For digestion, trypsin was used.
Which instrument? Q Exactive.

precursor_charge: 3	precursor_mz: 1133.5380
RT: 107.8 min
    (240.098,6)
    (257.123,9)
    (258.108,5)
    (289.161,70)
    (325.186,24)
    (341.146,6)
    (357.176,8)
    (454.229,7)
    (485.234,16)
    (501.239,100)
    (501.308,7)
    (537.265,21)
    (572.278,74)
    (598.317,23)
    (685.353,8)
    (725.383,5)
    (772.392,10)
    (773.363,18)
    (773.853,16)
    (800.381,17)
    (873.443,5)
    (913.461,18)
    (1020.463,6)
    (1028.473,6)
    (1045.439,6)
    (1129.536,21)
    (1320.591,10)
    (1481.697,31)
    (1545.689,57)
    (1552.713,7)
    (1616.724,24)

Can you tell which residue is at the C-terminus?
Arginine, written R.

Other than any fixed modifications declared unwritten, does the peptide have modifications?
Yes, namely oxidation on M23.

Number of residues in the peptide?
Peptide length = 31 residues.

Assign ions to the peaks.
y2 +NR (289.161) | y4 +PD (501.239) | y5 +A (572.278) | y7 +SI (772.392) | y8 +T (873.443) | y9 +M[Oxidation] (1020.463) | y12 +GQD (1320.591) | y14 +PQ (1545.689) | y15 +A (1616.724) | b3 +VEQ (357.176) | b4 +Q (485.234) | b5 +L (598.317) | b6 +S (685.353) | b7 +D (800.381) | b8 +L (913.461) | b9 +D (1028.473) | b10 +T (1129.536) | y14-64 (1481.697) | int EQ-18 (240.098) | int QQ (257.123) | int EQ (258.108) | int PVQ (325.186) | int PVQE (454.229)

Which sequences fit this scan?
- VEQQLSDLDTPVQETVAPQGQDM[Oxidation]TSIAPDNR - confident, 99%

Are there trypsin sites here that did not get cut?
Missed sites: 0.